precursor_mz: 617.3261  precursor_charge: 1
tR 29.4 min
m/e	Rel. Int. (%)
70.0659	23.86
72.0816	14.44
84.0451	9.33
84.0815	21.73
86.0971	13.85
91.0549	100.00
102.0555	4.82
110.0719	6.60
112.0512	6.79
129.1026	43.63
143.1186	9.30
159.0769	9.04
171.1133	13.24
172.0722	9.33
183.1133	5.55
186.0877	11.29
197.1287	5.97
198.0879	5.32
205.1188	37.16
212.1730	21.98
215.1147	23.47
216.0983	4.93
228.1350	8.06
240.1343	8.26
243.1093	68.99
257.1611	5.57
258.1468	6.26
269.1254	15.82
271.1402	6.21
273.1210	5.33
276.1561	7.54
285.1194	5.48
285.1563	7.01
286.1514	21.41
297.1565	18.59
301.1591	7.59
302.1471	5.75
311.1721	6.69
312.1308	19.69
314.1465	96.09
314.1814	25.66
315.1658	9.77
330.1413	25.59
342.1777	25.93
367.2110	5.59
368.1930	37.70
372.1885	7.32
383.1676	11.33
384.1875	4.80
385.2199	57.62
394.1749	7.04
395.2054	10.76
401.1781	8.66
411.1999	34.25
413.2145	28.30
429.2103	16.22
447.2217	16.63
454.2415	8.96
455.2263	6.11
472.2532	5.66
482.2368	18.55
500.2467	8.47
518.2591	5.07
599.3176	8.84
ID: VAGGGASV (prob. 99%)
Modifications: none | Calculated mass: 616.3180 Da | Explained intensity: 41% | Bonds covered: 7 of 7 | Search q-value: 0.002 | Protein's organism: Homo sapiens | Observed mass: 616.319 Da | Stretches of unproven order: none
Fragment ions: V immonium (72.0816), a2 (143.1186), b2 (171.1133), int(GGG) (172.0722), int(AGG) (186.0877), int(GAS-18) (198.0879), y2 (205.1188), int(GAS) (216.0983), b3 (228.1350), int(AGGG) (243.1093), a4 (257.1611), y3-18 (258.1468), int(GGAS) (273.1210), y3 (276.1561), b4 (285.1563), a5 (314.1814), y4-18 (315.1658), b5 (342.1777), y5-18 (372.1885), a6 (385.2199), b6-18 (395.2054), b6 (413.2145), y6-18 (429.2103), y6 (447.2217), a7 (472.2532), b7-18 (482.2368), b7 (500.2467), y7 (518.2591), precursor-18 (599.3176)

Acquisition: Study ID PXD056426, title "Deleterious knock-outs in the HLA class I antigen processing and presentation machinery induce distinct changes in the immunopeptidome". Sample source (organism): Homo sapiens. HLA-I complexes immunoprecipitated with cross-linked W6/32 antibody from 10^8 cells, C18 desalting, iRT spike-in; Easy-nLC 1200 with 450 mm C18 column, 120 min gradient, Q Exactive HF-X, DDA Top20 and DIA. The analysis was done without digesting the sample with a protease. Tandem mass spectra were obtained by HCD.